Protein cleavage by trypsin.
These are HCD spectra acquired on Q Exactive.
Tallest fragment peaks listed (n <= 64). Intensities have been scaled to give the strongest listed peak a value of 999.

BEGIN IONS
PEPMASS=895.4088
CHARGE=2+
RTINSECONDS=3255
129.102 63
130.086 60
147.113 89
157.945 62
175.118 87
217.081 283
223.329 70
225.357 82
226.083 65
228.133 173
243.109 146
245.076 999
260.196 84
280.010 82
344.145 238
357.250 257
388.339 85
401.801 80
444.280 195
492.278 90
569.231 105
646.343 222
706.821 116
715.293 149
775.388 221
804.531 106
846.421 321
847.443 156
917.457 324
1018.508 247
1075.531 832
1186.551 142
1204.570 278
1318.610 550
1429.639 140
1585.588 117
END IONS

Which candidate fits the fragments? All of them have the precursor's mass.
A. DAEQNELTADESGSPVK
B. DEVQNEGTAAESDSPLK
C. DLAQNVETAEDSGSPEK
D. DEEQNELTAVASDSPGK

B, that is, DEVQNEGTAAESDSPLK. b and y ions matched in the spectrum: 1 for A, 15 for B, 1 for C and 2 for D.

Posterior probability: 0.99
Peak labels: y1 +K = 147.113, y2 +L = 260.196, y3 +P = 357.250, y4 +S = 444.280, y6 +SD = 646.343, y7 +E = 775.388, y8 +A = 846.421, y9 +A = 917.457, y10 +T = 1018.508, y11 +G = 1075.531, y12 +E = 1204.570, y13 +N = 1318.610, b2 +DE = 245.076, b3 +V = 344.145, b6 +QNE = 715.293, y1-H2O = 129.102, y1-NH3 = 130.086, y12-H2O = 1186.551, y14-NH3 = 1429.639, a2 = 217.081, internal VQ = 228.133, internal QN = 243.109